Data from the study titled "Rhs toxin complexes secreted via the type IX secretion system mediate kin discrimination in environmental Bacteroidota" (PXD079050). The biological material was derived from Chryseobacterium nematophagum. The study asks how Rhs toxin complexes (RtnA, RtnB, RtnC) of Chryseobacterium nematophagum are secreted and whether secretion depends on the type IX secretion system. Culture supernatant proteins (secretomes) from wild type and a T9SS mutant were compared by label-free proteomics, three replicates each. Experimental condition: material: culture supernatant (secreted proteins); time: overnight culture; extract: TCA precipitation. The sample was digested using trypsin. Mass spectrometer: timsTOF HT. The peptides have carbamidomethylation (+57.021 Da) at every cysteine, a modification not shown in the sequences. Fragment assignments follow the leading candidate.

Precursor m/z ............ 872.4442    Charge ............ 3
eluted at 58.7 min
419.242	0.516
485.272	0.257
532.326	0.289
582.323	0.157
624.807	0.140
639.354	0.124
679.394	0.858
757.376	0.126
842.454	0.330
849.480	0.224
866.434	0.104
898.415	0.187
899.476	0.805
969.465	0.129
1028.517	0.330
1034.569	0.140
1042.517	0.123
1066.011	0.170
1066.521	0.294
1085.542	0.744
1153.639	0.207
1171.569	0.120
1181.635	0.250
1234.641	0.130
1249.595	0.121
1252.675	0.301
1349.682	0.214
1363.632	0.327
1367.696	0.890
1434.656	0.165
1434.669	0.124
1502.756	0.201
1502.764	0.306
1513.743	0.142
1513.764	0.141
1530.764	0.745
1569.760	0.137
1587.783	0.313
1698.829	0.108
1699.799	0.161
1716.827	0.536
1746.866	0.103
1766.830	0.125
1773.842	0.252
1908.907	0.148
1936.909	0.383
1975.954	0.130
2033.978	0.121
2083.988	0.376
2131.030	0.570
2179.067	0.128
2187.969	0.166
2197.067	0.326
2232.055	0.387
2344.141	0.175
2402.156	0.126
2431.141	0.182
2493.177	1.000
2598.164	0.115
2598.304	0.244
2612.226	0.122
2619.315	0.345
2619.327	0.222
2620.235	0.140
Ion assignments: y(3) +FPR (419.242); y(4) +I (532.326); y(5) +F (679.394); y(6) +Y (842.454); y(7) +G (899.476); y(8) +E (1028.517); y(9) +G (1085.542); y(10)^2+ +Y (624.807); y(11) +D (1363.632); y(12) +A (1434.669); y(15) +GQF (1766.830); y(18) +GPL (2033.978); y(19) +P (2131.030); y(19)^2+ (1066.011); b(4) (485.272); b(5) +P (582.323); b(6) +G (639.354); b(8) +PL (849.480); b(10) +GQ (1034.569); b(11) +F (1181.635); b(12) +A (1252.675); b(13) +D (1367.696); b(14) +Y (1530.764); b(15) +G (1587.783); b(16) +E (1716.827); b(17) +G (1773.842); b(18) +Y (1936.909); b(19) +F (2083.988); b(20) +I (2197.067); b(21) +F (2344.141); b(13)-H2O (1349.682); b(14)-NH3 (1513.743); b(14)-NH3^2+ (757.376); b(15)-H2O (1569.760); b(16)-H2O (1698.829); b(16)-NH3 (1699.799); b(20)-H2O (2179.067); a(11) (1153.639); a(14) (1502.764); a(18) (1908.907); prec-H2O^3+ (866.434); y(19)^2+ M+1 (1066.521)
Peptide candidates: {"IKENPGPLGQFADYGEGYFIFPR": 0.99}
Modifications: none
Mass error: +9.6 ppm
Matched intensity: 74%
Backbone bonds with an ion: 16 of 22
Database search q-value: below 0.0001
Residues the ladder does not order: I1-N4, P7-L8, G9-Q10, P22-R23